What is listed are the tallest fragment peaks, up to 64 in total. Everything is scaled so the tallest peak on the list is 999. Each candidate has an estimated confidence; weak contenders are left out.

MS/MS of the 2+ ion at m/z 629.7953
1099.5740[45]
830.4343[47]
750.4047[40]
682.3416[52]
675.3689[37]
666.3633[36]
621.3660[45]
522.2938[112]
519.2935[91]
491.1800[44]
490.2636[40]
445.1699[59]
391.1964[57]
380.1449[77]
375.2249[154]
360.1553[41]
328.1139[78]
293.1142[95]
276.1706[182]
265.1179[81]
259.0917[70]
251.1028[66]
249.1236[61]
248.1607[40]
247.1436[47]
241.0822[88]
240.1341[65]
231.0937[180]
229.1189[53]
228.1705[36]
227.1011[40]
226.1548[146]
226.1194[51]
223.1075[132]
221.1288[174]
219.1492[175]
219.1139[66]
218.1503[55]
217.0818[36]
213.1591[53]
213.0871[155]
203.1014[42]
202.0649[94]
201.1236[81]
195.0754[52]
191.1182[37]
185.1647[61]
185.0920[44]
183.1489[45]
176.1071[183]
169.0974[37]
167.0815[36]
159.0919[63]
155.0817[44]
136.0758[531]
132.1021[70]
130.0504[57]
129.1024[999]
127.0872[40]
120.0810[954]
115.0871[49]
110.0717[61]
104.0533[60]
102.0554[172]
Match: EESYEVFKDL, confident
Chemical formula: C57H83N11O21; Intensity explained: 37%; Bonds covered: 6 of 9; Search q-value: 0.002; Source protein: creatine kinase (C7ASM1); Observed mass: 1257.576 Da; Order not shown by the fragments: S3-Y4, K8-D9
Peak labels:
1099.5740[45] ?
830.4343[47] ?
750.4047[40] y6
682.3416[52] ?
675.3689[37] ?
666.3633[36] ?
621.3660[45] y5
522.2938[112] y4
519.2935[91] ?
491.1800[44] b4-H2O
490.2636[40] internal-VFKD
445.1699[59] ?
391.1964[57] internal-FKD
380.1449[77] internal-ESY
375.2249[154] y3
360.1553[41] ?
328.1139[78] b3-H2O
293.1142[95] ?
276.1706[182] ?
265.1179[81] ?
259.0917[70] b2
251.1028[66] ?
249.1236[61] ?
248.1607[40] ?
247.1436[47] ?
241.0822[88] b2-H2O
240.1341[65] ?
231.0937[180] ?
229.1189[53] y2-H2O
228.1705[36] ?
227.1011[40] ?
226.1548[146] ?
226.1194[51] ?
223.1075[132] ?
221.1288[174] ?
219.1492[175] ?
219.1139[66] ?
218.1503[55] ?
217.0818[36] ?
213.1591[53] ?
213.0871[155] ?
203.1014[42] ?
202.0649[94] ?
201.1236[81] ?
195.0754[52] ?
191.1182[37] ?
185.1647[61] ?
185.0920[44] ?
183.1489[45] ?
176.1071[183] ?
169.0974[37] ?
167.0815[36] ?
159.0919[63] ?
155.0817[44] ?
136.0758[531] immonium Y
132.1021[70] y1
130.0504[57] ?
129.1024[999] ?
127.0872[40] ?
120.0810[954] immonium F
115.0871[49] ?
110.0717[61] ?
104.0533[60] ?
102.0554[172] a1

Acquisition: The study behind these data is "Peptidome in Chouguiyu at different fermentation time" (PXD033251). The sample under study is from Siniperca chuatsi. The study profiles the peptidome of Chouguiyu, a traditional fermented mandarin fish, after 0, 4 and 8 days of fermentation, with three samples per time point. It aims to identify ACE inhibitory peptides, their precursor proteins, and the microbes whose proteases may form them. Sample conditions: material: fermented fish (Chouguiyu); treatment: spontaneous fermentation; time: 8 days fermentation; extract: peptide extract (0.01 M HCl, ethanol deproteinised). Was there a digestion step? No, the peptides were measured without protease treatment. MS2 spectra: HCD, acquired on Q Exactive HF.